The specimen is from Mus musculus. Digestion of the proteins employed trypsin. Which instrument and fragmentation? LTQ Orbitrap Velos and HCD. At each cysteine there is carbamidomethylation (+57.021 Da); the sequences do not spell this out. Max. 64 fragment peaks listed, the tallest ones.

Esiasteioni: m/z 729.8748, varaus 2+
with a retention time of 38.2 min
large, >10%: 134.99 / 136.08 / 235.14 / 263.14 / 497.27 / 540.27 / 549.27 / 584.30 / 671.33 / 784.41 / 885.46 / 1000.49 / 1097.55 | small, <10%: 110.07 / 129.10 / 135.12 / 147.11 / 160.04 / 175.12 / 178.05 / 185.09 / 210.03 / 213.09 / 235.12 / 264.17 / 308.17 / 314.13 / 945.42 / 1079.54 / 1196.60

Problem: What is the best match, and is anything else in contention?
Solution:
  VYVPDTLSSSQEK[Label:13C(6)] 99%

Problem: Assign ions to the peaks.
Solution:
mz,ion
263.14,b2
235.14,a2
1097.55,y10
136.08,Y immonium
671.33,y6
885.46,y8
540.27,y10-H2O²⁺
549.27,y10²⁺
1000.49,y9
584.30,y5
784.41,y7
497.27,y4
213.09,internal PD
314.13,internal PDT
1196.60,y11
135.12,y1-H2O
185.09,internal PD-CO
1079.54,y10-H2O
264.17,y2-H2O

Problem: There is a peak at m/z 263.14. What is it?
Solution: The peak at m/z 263.14 is assigned to b2, which represents the first 2 residues (VY), charge 1+.

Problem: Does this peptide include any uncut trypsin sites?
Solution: Zero.

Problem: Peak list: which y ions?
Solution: y4, y5, y6, y7, y8, y9, y10 and y11.